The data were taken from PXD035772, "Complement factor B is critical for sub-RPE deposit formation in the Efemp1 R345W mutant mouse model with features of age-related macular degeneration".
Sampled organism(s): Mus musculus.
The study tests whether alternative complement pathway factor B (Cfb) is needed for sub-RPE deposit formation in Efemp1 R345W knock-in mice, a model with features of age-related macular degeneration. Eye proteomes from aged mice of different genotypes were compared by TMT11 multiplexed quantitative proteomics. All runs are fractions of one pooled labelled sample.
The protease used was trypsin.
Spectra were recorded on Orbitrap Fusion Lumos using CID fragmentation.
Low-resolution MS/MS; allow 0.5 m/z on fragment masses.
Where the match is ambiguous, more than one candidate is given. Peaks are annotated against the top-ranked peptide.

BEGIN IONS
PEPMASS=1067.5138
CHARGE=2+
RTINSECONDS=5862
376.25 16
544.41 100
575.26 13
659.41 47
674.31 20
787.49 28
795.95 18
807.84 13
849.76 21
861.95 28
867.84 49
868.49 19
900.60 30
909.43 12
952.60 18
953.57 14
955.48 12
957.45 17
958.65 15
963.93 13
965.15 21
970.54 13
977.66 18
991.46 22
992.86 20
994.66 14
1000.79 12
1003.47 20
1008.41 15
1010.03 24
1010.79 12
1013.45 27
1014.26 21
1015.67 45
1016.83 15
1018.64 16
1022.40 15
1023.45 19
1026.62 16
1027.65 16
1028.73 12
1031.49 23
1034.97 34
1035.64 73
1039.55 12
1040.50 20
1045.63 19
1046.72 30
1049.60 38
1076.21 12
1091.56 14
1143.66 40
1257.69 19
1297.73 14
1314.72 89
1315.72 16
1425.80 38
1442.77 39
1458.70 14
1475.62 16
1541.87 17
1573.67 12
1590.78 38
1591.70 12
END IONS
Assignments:
376.25 → y1
544.41 → y3
659.41 → y4
787.49 → y5
900.60 → y6
1015.67 → y7
1143.66 → y9
1257.69 → y10
1314.72 → y11
1442.77 → y12
1541.87 → y13
991.46 → b9
1475.62 → b14
1590.78 → b15
1297.73 → y11-NH3
1425.80 → y12-NH3
575.26 → b5-H2O
674.31 → b6-H2O
1031.49 → b10-NH3
1458.70 → b14-NH3
1573.67 → b15-NH3
1091.56 → a11
1016.83 → y7 13C
1315.72 → y11 13C
1591.70 → b15 13C
Leading candidate: ENSDFVQGNGADLQDPAK[TMT6plex]
P(correct): 0.99
Chemical formula: C87[13C]4H141N24[15N]O34 | Matched intensity: 48% | Protein match: Fibulin-1 (Fbln1, Q08879) | Position in protein: 149-166 | Organism: Mus musculus | Residues the ladder does not order: E1-F5, G10-A11, P16-A17